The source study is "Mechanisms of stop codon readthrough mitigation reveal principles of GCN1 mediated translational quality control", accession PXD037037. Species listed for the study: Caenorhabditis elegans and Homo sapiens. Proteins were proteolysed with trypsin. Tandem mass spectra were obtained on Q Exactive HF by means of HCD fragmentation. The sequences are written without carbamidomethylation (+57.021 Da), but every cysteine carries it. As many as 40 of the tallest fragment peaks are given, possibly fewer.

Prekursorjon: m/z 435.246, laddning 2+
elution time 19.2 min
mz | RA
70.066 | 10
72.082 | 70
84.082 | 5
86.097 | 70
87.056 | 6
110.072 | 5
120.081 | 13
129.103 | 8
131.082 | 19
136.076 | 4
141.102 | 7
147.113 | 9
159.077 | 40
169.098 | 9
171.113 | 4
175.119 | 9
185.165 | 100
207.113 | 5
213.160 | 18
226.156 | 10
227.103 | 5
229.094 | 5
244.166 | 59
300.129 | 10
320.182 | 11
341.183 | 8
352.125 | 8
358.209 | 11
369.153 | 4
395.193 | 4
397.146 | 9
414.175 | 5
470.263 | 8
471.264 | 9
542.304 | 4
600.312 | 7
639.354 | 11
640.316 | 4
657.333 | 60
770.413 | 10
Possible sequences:
1. VLGGNANPK	0.99
Modifications: none
Formula: C37H64N12O12
Explained intensity: 71%
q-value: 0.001
Protein: Large ribosomal subunit protein P2 (rplp-2.2, Q9U1X9)
Taxon: Caenorhabditis elegans
Measured neutral mass: 868.477 Da
Stretches of unproven order: G4-A6
Ions assigned:
ion	m/z
imm P	70.07
imm V	72.08
imm K-NH3	84.08
imm L/I	86.10
imm N	87.06
y1-H2O+	129.10
y1+	147.11
int LG	171.11
a2+	185.17
b2+	213.16
y2-H2O+	226.16
int GGN	229.09
y2+	244.17
int NAN	300.13
y3-NH3+	341.18
y3+	358.21
y6+	600.31
y7+	657.33
y8+	770.41